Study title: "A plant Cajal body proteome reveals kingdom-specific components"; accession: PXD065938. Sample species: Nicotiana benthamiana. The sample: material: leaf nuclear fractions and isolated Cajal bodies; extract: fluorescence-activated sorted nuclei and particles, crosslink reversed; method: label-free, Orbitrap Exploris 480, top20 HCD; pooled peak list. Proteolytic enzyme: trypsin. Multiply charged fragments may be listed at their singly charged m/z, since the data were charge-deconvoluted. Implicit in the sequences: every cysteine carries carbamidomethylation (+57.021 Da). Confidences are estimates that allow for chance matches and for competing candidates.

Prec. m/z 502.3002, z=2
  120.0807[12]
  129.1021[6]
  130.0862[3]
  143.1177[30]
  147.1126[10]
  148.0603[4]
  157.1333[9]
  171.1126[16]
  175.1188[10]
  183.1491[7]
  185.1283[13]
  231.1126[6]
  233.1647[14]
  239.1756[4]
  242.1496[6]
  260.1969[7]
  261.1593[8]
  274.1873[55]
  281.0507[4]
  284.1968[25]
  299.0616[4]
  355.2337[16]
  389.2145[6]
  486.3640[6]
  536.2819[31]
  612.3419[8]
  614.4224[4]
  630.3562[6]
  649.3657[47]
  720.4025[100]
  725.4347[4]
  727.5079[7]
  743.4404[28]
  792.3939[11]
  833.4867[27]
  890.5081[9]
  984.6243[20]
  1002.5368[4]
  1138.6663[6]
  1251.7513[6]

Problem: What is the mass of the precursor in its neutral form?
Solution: First m/z − 1.00728, then × 2: 1002.586 Da.

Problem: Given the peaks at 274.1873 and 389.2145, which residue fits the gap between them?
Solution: The residue mass of aspartate (D) is 115.0269, which matches the gap of 115.0272.

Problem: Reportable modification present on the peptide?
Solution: Nope.

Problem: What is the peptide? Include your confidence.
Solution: GLIAIFDVR
Probability correct: 0.99
Other contenders: none

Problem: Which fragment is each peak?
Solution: 720.4025 y6+, 274.1873 y2+, 649.3657 y5+, 536.2819 y4+, 143.1177 a2+, 833.4867 y7+, 284.1968 b3+, 171.1126 b2+, 355.2337 b4+, 233.1647 int(IF-CO), 185.1283 int(IA), 120.0807 F immonium, 175.1188 y1+, 157.1333 int(IA-CO), 261.1593 int(IF), 389.2145 y3+

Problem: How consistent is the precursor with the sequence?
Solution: Calculated m/z 502.3004 implies an error of -0.4 ppm.

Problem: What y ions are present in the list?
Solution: y1, y2, y3, y4, y5, y6 and y7.

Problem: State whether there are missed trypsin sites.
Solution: Zero missed sites.